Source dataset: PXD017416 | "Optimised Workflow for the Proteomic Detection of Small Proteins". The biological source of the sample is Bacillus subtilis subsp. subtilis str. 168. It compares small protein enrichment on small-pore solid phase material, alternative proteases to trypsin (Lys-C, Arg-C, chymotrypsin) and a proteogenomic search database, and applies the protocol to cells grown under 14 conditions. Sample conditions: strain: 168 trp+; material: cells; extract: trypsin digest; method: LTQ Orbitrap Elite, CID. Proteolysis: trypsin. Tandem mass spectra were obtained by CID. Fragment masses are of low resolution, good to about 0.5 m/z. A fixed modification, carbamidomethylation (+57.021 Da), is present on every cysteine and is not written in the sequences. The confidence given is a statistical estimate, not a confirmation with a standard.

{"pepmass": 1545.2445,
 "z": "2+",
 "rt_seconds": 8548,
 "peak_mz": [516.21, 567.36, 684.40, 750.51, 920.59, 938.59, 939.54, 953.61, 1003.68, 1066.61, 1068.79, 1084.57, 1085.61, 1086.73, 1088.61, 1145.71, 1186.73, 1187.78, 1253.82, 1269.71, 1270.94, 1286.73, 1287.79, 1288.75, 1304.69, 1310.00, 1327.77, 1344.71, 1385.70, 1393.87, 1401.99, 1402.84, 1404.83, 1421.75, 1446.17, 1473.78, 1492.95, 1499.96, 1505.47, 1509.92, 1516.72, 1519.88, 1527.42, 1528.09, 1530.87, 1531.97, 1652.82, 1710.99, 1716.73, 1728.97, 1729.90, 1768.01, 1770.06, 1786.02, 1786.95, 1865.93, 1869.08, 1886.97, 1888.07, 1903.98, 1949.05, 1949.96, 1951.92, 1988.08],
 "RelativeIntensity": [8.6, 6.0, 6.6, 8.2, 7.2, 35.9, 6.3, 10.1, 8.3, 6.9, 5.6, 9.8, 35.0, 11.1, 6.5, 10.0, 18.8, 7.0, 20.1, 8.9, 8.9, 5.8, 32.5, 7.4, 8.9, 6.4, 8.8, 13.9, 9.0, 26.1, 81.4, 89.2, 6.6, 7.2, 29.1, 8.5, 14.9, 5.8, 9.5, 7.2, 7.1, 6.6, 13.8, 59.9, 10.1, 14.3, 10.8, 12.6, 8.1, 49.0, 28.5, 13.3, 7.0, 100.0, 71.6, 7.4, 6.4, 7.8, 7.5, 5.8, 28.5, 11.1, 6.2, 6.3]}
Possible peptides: {"QASPSLSLWNGYGPTENTTFSTSFLIDR": "near certain, 99%"}
Modifications: none | Molecular formula: C138H205N35O46 | Calculated mass: 3088.4778 Da | Backbone bonds with an ion: 12 of 27 | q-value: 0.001
Labelled peaks:
567.36 b6-NH3
750.51 y6
920.59 y8-H2O
938.59 y8
939.54 y8 M+1
953.61 b9-NH3
1003.68 y18++
1066.61 b10-H2O
1068.79 y9-NH3
1084.57 b10
1085.61 y9
1086.73 y9 M+1
1186.73 y10
1187.78 y10 M+1
1253.82 y22++
1269.71 y11-H2O
1286.73 b12-H2O
1287.79 y11
1288.75 y11 M+1
1304.69 b12
1344.71 b13-NH3
1401.99 y12
1530.87 y13
1710.99 y15-H2O
1728.97 y15
1729.90 y15 M+1
1768.01 y16-H2O
1786.02 y16
1786.95 y16 M+1
1886.97 b18-NH3
1888.07 b18-NH3 M+1
1903.98 b18
1949.05 y17
1949.96 y17 M+1